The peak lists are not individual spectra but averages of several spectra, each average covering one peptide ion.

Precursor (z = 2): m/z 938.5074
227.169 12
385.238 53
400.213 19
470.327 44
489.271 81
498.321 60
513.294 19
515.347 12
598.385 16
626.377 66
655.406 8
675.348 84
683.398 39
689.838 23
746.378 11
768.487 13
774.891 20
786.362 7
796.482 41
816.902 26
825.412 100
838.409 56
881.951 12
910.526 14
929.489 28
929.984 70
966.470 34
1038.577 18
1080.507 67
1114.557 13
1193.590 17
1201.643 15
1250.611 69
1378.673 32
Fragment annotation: 489.271: y4 | 675.348: y5 | 838.409: y6 | 966.470: y7 | 1080.507: y8 | 1193.590: y9 | 1250.611: y10 | 1378.673: y11 | 689.838: y11++ | 746.378: y12++ | 774.891: y13++ | 825.412: y14++ | 881.951: y15++ | 227.169: b2 | 385.238: b4 | 498.321: b5 | 626.377: b6 | 683.398: b7 | 796.482: b8 | 910.526: b9 | 1038.577: b10 | 1201.643: b11 | 816.902: y14-NH3++ | 470.327: a5 | 598.385: a6 | 655.406: a7 | 768.487: a8 | 929.489: p-H2O++ | 929.984: p-NH3++ | 400.213: int TGIQ
Shortlist: {"LITGIQGLNQYWSNIR": "firm"}
Chemical formula: C85H134N24O24
Calculated mass: 1875.0003 Da
Matched intensity: 96%
Bonds covered: 12 of 15

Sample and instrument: Sampled organism(s): Zea mays. The technique used to fragment the peptides was CID.